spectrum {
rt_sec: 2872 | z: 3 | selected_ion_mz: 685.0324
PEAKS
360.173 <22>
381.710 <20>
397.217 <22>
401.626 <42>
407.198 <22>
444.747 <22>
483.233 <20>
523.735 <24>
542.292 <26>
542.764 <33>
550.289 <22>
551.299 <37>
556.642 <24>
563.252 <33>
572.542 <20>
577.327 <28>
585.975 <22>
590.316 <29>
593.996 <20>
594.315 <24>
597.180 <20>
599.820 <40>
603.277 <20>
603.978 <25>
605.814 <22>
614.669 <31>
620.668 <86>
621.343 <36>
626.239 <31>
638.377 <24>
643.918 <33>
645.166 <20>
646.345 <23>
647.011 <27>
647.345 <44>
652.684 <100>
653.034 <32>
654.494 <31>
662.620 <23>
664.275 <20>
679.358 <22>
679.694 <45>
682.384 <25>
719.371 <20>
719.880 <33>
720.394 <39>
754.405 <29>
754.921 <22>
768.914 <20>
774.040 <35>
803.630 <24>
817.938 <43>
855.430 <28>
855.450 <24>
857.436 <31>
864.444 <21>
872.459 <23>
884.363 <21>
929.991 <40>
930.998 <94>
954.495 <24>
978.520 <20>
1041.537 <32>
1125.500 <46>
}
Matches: {"PPPQTLQLHSVTHVIEEK": "favoured, 65%", "none of these": "outside chance, 35%"}
Matched peaks: y6 at 754.405; y7 at 855.450; y8 at 954.495; y9 at 1041.537; y11(2+) at 646.345; y16(2+) at 929.991; y17(2+) at 978.520; y17(3+) at 652.684; b10(2+) at 550.289; b11(2+) at 599.820; y15-H2O(2+) at 872.459; parent-NH3(3+) at 679.358; parent-NH3(3+) iso1 at 679.694

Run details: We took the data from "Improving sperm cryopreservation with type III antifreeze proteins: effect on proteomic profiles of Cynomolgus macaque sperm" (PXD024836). Sample conditions: organism: Macaca fascicularis; material: sperm. The protease here was trypsin. These spectra were measured on timsTOF Pro.